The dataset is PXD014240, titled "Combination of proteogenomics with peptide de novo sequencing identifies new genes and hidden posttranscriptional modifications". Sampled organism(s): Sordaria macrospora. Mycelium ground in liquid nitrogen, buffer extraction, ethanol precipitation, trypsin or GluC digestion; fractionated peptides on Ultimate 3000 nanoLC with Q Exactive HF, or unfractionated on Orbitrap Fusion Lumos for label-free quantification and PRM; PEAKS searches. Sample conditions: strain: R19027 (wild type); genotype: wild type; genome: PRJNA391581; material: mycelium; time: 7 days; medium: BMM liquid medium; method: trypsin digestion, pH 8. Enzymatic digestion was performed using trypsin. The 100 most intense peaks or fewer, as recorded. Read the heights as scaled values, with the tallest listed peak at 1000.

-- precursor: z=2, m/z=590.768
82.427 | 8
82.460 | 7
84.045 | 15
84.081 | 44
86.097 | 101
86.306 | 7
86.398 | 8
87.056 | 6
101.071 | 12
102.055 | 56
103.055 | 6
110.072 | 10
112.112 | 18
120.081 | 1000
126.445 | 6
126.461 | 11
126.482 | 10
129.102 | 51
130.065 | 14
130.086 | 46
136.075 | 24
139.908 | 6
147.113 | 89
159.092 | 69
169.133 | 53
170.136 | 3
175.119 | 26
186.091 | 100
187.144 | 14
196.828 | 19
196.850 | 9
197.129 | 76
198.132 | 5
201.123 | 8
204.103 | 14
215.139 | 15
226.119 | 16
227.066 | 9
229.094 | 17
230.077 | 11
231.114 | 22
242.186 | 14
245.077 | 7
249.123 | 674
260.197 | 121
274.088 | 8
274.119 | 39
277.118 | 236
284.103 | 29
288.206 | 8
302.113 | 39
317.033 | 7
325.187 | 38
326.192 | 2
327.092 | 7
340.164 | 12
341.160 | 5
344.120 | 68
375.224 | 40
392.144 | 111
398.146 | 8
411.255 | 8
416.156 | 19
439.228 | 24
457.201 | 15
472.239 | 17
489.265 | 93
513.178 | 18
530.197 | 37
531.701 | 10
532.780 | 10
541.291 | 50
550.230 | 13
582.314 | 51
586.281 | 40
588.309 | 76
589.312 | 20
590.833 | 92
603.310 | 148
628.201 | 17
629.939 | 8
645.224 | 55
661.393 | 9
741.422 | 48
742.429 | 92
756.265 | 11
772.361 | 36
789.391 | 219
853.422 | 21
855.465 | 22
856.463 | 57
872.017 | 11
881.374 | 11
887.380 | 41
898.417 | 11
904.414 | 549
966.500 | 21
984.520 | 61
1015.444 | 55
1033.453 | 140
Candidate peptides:
1. FEDWNNDLK (0.99)
PTMs: none | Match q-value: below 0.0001 | Protein's organism: Sordaria macrospora | Residues the ladder does not order: none
Explained peaks: 84.05 imm(E-H2O), 84.08 imm(K-NH3), 86.10 imm(L/I), 87.06 imm(N), 102.06 imm(E), 120.08 imm(F), 129.10 y1-H2O, 130.09 y1-NH3, 147.11 y1, 159.09 imm(W), 227.07 int ED-H2O, 229.09 int NN, 230.08 int ND, 242.19 y2-H2O, 245.08 int ED, 249.12 a2, 260.20 y2, 274.12 int DW-CO, 277.12 b2, 302.11 int DW, 344.12 int NND, 375.22 y3, 392.14 b3, 416.16 int DWN, 457.20 int NNDL, 472.24 y4-NH3, 489.27 y4, 530.20 int DWNN, 586.28 y5-NH3, 603.31 y5, 772.36 y6-NH3, 789.39 y6, 887.38 y7-NH3, 904.41 y7, 1015.44 y8-H2O, 1033.45 y8